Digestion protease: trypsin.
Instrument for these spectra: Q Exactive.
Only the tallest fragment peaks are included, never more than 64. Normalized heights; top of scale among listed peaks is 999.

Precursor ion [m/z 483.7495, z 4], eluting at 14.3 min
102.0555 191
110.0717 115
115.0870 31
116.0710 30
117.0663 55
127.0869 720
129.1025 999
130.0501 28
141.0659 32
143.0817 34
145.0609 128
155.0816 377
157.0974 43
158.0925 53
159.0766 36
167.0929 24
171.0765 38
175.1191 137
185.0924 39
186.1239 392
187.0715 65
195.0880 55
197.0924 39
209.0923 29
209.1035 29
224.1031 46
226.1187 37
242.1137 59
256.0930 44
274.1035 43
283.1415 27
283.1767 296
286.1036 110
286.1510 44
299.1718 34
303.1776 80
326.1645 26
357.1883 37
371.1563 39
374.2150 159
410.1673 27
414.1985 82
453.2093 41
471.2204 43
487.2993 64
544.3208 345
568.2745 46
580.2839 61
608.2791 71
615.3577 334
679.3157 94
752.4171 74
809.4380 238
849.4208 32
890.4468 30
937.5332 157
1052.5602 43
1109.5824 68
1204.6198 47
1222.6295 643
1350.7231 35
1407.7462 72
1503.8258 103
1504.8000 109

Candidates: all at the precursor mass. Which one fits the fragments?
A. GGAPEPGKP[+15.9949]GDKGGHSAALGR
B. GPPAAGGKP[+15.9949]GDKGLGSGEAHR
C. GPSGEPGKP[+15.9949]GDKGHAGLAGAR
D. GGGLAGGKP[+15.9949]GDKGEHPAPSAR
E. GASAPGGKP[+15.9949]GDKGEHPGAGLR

C

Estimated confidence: 0.90
Ions assigned: [(127.09, "a2"), (1222.63, "y13"), (186.12, "GK internal"), (155.08, "b2"), (544.32, "y6"), (615.36, "y7"), (283.18, "PGK internal"), (809.44, "y9"), (102.06, "imm(E)"), (374.22, "y4"), (937.53, "y10"), (175.12, "y1"), (145.06, "SG internal"), (110.07, "imm(H)"), (286.10, "P[+15.9949]GD internal"), (1504.80, "y16"), (414.20, "KP[+15.9949]GD internal"), (303.18, "y3"), (752.42, "y8"), (1407.75, "y15"), (608.28, "P[+15.9949]GDKGH internal"), (1109.58, "y12"), (187.07, "GE internal"), (487.30, "y5"), (242.11, "b3"), (195.09, "GH internal"), (117.07, "SG-CO internal"), (158.09, "y1-NH3"), (1204.62, "y13-H2O"), (224.10, "b3-H2O"), (568.27, "PGKP[+15.9949]GD internal"), (256.09, "SGE-H2O internal"), (286.15, "y3-NH3"), (471.22, "P[+15.9949]GDKG internal"), (274.10, "SGE internal"), (157.10, "PS-CO internal"), (1052.56, "y11"), (185.09, "PS internal"), (371.16, "PSGE internal"), (171.08, "P[+15.9949]G internal"), (357.19, "y4-NH3"), (159.08, "GE-CO internal"), (1350.72, "y14"), (143.08, "P[+15.9949]G-CO internal"), (299.17, "GKP[+15.9949] internal"), (209.10, "HA internal"), (410.17, "b5-H2O"), (167.09, "GH-CO internal")]